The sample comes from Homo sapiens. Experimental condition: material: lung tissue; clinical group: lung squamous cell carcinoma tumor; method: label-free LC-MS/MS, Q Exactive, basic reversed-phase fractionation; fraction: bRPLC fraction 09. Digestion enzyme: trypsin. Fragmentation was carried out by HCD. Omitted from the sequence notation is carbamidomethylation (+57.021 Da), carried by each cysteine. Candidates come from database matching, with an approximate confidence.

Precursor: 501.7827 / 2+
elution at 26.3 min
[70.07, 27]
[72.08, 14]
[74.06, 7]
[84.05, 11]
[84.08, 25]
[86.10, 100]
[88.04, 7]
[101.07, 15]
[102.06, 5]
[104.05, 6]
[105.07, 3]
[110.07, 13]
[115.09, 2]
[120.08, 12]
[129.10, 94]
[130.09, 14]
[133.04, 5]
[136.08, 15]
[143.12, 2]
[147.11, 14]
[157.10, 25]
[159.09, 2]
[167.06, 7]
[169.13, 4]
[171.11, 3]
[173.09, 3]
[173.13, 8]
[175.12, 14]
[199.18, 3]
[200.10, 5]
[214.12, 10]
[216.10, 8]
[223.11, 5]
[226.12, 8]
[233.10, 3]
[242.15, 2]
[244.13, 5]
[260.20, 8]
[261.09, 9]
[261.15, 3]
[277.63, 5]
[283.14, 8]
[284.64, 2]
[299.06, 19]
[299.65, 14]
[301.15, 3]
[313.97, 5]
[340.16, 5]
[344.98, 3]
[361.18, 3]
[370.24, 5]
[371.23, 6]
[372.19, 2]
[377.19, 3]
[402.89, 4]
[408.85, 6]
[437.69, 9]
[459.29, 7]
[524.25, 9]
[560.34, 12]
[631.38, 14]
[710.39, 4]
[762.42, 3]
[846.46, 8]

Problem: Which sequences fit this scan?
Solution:
  [+43.0058]-ISQATAQIK, probability 0.99

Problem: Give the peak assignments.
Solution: 147.11 y1, 260.20 y2, 459.29 y4, 560.34 y5, 631.38 y6, 846.46 y8, 157.10 b1, 244.13 b2, 372.19 b3, 130.09 y1-NH3, 370.24 y3-H2O, 371.23 y3-NH3, 226.12 b2-H2O, 129.10 a1, 173.09 AT internal, 200.10 QA internal, 216.10 SQ internal, 242.15 QI internal, 283.14 QAT-H2O internal, 301.15 QAT internal, 74.06 imm(T), 84.05 imm(Q-NH3), 84.08 imm(K-NH3), 86.10 imm(L/I), 101.07 imm(Q)

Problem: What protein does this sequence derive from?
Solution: Syntaxin-12 (STX12, Q86Y82), residues 36 to 44.

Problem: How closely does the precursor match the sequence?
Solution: With a calculated m/z of 501.7826, the error comes to +0.3 ppm.

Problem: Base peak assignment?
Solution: You are looking at imm(L/I) at m/z 86.10, which corresponds to the immonium ion of leucine or isoleucine.